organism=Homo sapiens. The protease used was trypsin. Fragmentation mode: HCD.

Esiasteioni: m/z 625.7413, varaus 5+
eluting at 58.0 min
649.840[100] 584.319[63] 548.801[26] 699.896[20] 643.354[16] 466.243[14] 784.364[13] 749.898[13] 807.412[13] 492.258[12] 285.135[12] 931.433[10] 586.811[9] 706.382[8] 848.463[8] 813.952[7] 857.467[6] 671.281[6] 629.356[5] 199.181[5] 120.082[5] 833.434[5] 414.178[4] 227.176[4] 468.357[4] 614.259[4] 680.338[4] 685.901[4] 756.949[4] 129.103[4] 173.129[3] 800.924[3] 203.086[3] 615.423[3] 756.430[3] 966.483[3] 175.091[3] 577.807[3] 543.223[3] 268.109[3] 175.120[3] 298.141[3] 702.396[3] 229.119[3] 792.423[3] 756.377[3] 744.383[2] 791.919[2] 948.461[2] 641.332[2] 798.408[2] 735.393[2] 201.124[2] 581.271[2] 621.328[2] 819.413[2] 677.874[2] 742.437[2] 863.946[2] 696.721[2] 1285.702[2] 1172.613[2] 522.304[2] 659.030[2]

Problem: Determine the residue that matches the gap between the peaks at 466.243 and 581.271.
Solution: A gap of 115.028 fits aspartate (D), residue mass 115.027.

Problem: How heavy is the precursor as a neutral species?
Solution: Neutral mass: 3123.670 Da; formula: (m/z − 1.00728) × 5.

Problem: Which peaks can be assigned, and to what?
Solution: immonium F at 120.08, internal SI-CO at 173.13, internal MA-CO at 175.09, y1 at 175.12, internal LL-CO at 199.18, internal SI at 201.12, internal MA at 203.09, internal LL at 227.18, internal ID at 229.12, b2 at 285.14, b3 at 414.18, y4 at 466.24, internal KLLI at 468.36, y8++ at 492.26, b4 at 543.22, y9++ at 548.80, b10-H2O++ at 577.81, y5 at 581.27, y10++ at 584.32, b10++ at 586.81, b5 at 614.26, y11-NH3++ at 641.33, b11++ at 643.35, y11++ at 649.84, b6 at 671.28, y6 at 680.34, b12++ at 699.90, y12++ at 706.38, y13++ at 749.90, b7 at 784.36, y14-H2O++ at 798.41, y14++ at 807.41, b14++ at 813.95, y7-NH3 at 819.41, b15-H2O++ at 848.46, b15++ at 857.47, y15++ at 863.95, b8 at 931.43, y8-NH3 at 966.48, b10 at 1172.61, b11 at 1285.70

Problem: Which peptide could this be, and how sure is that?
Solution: FHEEAGIFKLLIIDSIMALFRVDFSGR, probability 0.99

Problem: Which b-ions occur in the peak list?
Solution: b2, b3, b4, b5, b6, b7, b8, b10, b11, b12, b14 and b15.

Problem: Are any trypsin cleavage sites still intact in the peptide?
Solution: 2 altogether: after K9 and R21.

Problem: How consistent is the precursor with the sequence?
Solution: The deviation from the calculated m/z of 625.7389 is +3.9 ppm.

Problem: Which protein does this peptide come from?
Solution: Meiotic recombination protein DMC1/LIM15 homolog (DMC1, Q14565), residues 210 to 236.